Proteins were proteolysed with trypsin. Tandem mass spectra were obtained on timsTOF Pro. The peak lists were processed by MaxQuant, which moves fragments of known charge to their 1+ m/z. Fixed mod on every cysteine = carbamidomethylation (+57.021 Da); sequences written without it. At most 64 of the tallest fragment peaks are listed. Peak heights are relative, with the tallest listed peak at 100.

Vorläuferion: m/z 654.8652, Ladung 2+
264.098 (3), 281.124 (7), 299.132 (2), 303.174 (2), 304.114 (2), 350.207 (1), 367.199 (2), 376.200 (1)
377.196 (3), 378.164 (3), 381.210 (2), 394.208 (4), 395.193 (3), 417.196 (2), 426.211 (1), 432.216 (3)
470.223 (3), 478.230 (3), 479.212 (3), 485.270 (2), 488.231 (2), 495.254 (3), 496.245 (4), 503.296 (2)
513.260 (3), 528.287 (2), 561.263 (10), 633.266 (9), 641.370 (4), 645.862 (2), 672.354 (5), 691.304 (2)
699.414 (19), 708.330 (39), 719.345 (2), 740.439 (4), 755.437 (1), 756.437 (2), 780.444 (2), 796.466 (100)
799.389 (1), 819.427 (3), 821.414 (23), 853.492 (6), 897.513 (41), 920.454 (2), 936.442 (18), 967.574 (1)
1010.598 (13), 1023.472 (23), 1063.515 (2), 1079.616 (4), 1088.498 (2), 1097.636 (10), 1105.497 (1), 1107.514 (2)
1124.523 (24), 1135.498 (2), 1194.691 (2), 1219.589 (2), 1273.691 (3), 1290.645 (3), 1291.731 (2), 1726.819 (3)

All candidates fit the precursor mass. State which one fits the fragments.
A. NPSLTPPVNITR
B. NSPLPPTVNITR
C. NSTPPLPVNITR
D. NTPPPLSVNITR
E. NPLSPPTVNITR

A fits best. Count the b and y ions that match: 10 for A, 5 for B, 4 for C, 2 for D and 4 for E.

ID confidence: 0.99
Peaks accounted for:
y4 503.296
y6 699.414
y6 2+ 350.207
y7 796.466
y8 897.513
y9 1010.598
y10 1097.636
y11 1194.691
b3 299.132
b5 513.260
y10-H2O 1079.616
b3-H2O 281.124
b4-H2O 394.208
b4-NH3 395.193
b5-H2O 495.254
b5-NH3 496.245
a5 485.270
precursor-H2O 2+ 645.862